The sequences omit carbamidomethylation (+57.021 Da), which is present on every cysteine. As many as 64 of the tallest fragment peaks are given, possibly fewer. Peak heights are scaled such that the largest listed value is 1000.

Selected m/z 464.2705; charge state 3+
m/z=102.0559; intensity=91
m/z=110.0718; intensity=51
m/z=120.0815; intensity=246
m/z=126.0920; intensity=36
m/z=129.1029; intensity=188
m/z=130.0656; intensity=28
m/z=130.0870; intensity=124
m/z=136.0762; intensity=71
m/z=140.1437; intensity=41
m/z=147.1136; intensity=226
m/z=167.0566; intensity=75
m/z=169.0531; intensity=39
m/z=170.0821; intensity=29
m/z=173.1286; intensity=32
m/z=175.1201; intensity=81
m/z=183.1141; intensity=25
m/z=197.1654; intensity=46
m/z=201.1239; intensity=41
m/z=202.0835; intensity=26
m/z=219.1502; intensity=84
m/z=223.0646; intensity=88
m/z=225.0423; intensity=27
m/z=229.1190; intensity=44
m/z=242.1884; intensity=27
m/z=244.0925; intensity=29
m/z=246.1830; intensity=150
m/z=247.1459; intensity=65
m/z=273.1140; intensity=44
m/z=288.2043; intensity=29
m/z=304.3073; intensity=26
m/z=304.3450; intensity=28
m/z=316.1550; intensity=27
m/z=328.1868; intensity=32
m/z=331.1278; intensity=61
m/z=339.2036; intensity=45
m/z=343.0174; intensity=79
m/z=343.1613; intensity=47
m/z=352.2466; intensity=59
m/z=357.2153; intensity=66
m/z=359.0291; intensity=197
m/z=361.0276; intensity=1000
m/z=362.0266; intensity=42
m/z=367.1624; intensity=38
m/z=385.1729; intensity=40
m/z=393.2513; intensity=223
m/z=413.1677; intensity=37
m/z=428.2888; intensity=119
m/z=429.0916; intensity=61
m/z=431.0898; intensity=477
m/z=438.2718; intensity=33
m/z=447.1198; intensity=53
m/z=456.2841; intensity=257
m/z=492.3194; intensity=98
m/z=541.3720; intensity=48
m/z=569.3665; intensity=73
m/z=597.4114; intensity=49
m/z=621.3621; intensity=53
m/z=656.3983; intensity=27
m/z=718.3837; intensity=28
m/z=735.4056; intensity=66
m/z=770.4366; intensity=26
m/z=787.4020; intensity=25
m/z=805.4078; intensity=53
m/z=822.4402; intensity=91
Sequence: KLDVLSNEVFVK
Estimated probability: 0.99
Lower-ranked matches: none close
Elemental formula: C64H107N15O19 | Intensity explained: 43% | Backbone bonds with an ion: 10 of 11
Peak labels: imm E at 102.0559 | imm F at 120.0815 | y1-H2O at 129.1029 | y1-NH3 at 130.0870 | y1 at 147.1136 | b2 at 242.1884 | y2 at 246.1830 | int LDV at 328.1868 | int SNE at 331.1278 | b3-H2O at 339.2036 | int NEV at 343.1613 | b3 at 357.2153 | y3 at 393.2513 | a4 at 428.2888 | b4-H2O at 438.2718 | b4 at 456.2841 | y4 at 492.3194 | a5 at 541.3720 | b5 at 569.3665 | y5 at 621.3621 | b6 at 656.3983 | y6-NH3 at 718.3837 | y6 at 735.4056 | b7 at 770.4366 | y7-NH3 at 805.4078 | y7 at 822.4402

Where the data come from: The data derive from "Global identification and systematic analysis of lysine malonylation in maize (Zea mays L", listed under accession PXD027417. The biological source of the sample is Zea mays. Sample details: strain: Qingnong-11; material: young leaves; time: four-leaf stage; setting: greenhouse, 25 °C; extract: anti-malonyllysine antibody enrichment of tryptic peptides. Cleavage enzyme: trypsin. Fragmentation: HCD; instrument: Q Exactive Plus.